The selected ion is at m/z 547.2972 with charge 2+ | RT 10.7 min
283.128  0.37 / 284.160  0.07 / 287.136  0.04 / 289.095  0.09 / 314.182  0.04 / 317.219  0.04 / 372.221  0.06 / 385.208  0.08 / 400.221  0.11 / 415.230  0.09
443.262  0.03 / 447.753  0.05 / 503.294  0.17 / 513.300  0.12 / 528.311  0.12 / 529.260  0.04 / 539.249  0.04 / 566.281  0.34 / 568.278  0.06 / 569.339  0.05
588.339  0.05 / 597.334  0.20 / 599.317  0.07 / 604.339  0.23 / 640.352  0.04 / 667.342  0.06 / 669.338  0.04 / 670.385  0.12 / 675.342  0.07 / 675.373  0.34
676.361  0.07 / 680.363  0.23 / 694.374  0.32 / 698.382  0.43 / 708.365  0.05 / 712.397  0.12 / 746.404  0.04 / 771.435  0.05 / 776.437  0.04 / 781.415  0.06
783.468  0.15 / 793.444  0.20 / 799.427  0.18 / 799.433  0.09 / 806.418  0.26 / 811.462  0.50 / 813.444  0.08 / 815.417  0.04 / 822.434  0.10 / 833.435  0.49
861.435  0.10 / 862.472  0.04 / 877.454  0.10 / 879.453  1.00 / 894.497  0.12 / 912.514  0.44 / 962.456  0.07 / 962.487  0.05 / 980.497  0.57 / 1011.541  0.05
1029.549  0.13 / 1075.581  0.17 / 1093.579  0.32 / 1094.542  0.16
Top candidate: ITGQKPSVTY
Confidence in the match: high, 99%
PTMs: none; Elemental formula: C49H80N12O16; Calculated monoisotopic mass: 1092.5815 Da; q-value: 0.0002; Protein match: Large ribosomal subunit protein uL5 (rplE, B2UQM3); Organism: Akkermansia muciniphila; Observed mass: 1092.580 Da; Cleavage: one end was not made by the enzyme
Marked peaks: 283.13: y2 | 284.16: PSV internal | 287.14: TGQ internal | 314.18: GQK internal | 372.22: a4 | 385.21: PSVT internal | 400.22: b4 | 415.23: TGQK internal | 447.75: b9-H2O^2+ | 528.31: b5 | 566.28: y5 | 676.36: y6-H2O | 694.37: y6 | 712.40: b7 | 783.47: a8 | 811.46: b8 | 822.43: y7 | 861.44: y8-H2O | 879.45: y8 | 894.50: b9-H2O | 912.51: b9 | 962.49: y9-H2O | 980.50: y9 | 1093.58: p

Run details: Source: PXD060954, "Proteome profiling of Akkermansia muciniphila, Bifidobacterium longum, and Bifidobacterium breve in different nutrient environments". This sample is of Akkermansia muciniphila ATCC BAA-835 origin. Recorded for this sample: strain: ATCC BAA-835; treatment: monoculture; medium: BHI base medium; material: cell pellet; time: 24 h. Protein cleavage by trypsin. The mass spectrometer was timsTOF Pro.